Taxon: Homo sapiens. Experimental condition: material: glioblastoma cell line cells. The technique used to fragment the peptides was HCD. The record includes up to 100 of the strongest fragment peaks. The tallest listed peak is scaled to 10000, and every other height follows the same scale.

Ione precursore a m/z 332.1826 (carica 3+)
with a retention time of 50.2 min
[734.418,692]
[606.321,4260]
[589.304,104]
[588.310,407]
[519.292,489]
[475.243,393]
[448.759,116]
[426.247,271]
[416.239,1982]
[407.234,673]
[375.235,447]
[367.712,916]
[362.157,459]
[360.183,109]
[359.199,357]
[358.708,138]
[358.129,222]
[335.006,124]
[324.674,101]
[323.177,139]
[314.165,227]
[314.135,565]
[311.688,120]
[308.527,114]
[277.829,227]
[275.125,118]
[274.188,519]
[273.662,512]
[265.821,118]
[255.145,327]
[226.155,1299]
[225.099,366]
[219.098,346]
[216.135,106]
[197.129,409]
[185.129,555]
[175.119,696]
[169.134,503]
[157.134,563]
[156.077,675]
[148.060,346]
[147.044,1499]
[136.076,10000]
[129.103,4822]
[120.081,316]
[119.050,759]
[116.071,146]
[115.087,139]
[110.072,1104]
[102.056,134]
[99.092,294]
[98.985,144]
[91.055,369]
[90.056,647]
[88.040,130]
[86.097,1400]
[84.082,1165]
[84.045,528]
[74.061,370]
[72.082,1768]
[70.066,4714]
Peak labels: 136.08: Y immonium; 70.07: P immonium; 606.32: y6; 416.24: y8++; 72.08: V immonium; 226.16: int(PK); 84.08: K-NH3 immonium; 367.71: y7++; 175.12: y1; 734.42: y7; 407.23: y8-H2O++; 274.19: y2; 519.29: y5; 375.24: y3; 588.31: y6-H2O; 74.06: T immonium; 359.20: y7-NH3++; 277.83: y8+++; 358.71: y7-H2O++; 216.14: int(KS)
Matches:
1. YPKSGSTVR [99%]
Molecular formula: C43H71N13O14; Calculated monoisotopic mass: 993.5243 Da; Precursor mass error: +1.6 ppm; Explained intensity: 61%; Species: Homo sapiens; Residues whose order the peaks leave open: G5-S6